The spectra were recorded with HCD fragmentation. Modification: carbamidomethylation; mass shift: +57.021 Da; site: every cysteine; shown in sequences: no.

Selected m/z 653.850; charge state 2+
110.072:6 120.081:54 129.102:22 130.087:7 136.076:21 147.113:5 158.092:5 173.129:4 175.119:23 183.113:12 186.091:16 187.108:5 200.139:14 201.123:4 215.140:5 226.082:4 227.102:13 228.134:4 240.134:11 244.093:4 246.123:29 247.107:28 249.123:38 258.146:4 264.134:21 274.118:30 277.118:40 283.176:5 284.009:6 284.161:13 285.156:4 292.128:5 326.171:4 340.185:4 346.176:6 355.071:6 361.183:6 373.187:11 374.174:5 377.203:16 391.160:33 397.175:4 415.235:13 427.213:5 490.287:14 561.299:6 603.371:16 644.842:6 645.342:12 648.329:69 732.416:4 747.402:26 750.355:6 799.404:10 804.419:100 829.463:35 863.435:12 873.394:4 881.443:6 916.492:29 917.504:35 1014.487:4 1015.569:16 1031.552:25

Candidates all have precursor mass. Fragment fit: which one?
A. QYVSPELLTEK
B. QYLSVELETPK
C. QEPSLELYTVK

A, sequence QYVSPELLTEK. Matched fragment ions of the b and y series: 11 for A, 3 for B and 1 for C.

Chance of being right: 99%
Explained peaks: 829.46 = y7; 274.12 = b2-H2O; 916.49 = y8; 1031.55 = b9; 129.10 = y1-H2O; 136.08 = Y immonium; 264.13 = a2; 1015.57 = y9; 603.37 = y5; 377.20 = y3; 490.29 = y4; 415.24 = y7++; 284.16 = internal-VSP; 645.34 = p-NH3++; 373.19 = b3-H2O; 799.40 = b7-H2O; 130.09 = y1-NH3; 644.84 = p-H2O++; 147.11 = y1; 292.13 = b2; 374.17 = b3-NH3; 732.42 = y6; 340.19 = internal-PEL; 258.15 = y2-H2O